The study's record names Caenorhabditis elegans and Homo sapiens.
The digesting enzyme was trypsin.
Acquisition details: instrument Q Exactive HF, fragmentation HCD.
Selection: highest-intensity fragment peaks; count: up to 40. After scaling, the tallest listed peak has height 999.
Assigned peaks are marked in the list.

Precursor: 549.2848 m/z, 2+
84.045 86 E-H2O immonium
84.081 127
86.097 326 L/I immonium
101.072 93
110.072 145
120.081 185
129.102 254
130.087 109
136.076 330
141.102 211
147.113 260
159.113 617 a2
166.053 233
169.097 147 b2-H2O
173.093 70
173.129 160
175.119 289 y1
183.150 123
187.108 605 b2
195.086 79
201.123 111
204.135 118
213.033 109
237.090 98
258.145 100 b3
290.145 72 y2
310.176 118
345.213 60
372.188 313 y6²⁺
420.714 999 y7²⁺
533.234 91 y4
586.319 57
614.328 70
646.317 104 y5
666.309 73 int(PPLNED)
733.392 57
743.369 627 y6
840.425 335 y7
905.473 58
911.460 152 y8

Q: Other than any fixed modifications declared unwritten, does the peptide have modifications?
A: The answer is no.

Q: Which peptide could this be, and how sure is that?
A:
1) SVAPPLNEDR [99%]